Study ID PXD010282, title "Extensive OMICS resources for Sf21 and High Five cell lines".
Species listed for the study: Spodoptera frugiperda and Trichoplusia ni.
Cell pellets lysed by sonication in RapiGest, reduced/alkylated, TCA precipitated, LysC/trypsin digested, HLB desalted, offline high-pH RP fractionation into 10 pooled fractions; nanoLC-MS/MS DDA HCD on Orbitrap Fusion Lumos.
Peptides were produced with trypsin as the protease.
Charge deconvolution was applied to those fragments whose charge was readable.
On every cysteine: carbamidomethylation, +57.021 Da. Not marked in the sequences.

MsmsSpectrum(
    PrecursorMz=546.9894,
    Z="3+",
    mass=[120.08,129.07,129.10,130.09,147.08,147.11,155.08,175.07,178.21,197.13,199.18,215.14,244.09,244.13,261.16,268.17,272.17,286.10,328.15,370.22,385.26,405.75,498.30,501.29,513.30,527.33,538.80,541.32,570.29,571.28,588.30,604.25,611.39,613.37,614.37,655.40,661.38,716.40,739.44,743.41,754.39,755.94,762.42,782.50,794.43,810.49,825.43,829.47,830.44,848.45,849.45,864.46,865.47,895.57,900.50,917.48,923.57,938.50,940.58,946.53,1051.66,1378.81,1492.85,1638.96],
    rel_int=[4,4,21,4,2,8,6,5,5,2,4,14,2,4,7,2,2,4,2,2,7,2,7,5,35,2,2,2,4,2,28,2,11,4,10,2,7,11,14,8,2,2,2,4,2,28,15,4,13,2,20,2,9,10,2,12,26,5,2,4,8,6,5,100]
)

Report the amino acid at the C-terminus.
The residue is lysine (K).

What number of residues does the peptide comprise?
It contains 14 residues.

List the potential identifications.
IREVLQAIKPTENK - firm

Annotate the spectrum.
147.11 y1
261.16 y2
588.30 y5
716.40 y6
829.47 y7
900.50 y8
498.30 b4
611.39 b5
739.44 b6
370.22 b6²⁺
810.49 b7
405.75 b7²⁺
923.57 b8
1051.66 b9
1378.81 b12
1492.85 b13
129.10 y1-H2O
130.09 y1-NH3
244.13 y2-NH3
570.29 y5-H2O
571.28 y5-NH3
895.57 a8
541.32 p-NH3³⁺
1638.96 p
328.15 internal-PTE

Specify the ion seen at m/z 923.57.
For m/z 923.57, the assignment is b8: the first 8 residues (IREVLQAI), charge 1+.

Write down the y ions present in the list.
y1, y2, y5, y6, y7 and y8.

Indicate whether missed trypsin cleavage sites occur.
No cut occurred after R2, so the count is 1.

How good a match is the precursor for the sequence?
Calculated m/z 546.9894 implies an error of -0.1 ppm.